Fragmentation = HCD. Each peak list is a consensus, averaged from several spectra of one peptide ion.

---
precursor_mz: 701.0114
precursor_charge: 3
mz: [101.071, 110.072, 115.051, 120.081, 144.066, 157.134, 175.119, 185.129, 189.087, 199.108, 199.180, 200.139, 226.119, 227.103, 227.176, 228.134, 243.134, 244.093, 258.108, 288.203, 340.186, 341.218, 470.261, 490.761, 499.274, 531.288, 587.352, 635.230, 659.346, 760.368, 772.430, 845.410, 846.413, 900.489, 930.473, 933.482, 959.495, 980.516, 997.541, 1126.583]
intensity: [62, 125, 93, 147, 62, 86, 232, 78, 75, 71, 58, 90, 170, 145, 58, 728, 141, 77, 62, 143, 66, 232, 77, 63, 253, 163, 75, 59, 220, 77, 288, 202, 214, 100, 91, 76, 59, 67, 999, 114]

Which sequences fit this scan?
[+43.0058]-ALLEFDDQEPQLQNEIR (high)

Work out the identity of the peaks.
175.119 y1, 288.203 y2, 531.288 y4, 659.346 y5, 772.430 y6, 900.489 y7, 997.541 y8, 499.274 y8(2+), 1126.583 y9, 115.051 b1, 228.134 b2, 341.218 b3, 470.261 b4, 980.516 y8-NH3, 490.761 y8-NH3(2+), 200.139 a2, 199.108 int(EP-CO), 199.180 int(LL-CO), 226.119 int(PQ), 227.103 int(EP), 227.176 int(LL), 243.134 int(LE), 244.093 int(DQ), 258.108 int(QE), 101.071 imm(Q), 120.081 imm(F)

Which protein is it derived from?
Phosphoenolpyruvate synthase (ppsA, P23538), residues 526 to 542.

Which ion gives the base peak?
The peak at m/z 997.541 comes from y8, that is, the last 8 residues (PQLQNEIR), charge 1+.

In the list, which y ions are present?
y1, y2, y4, y5, y6, y7, y8 and y9.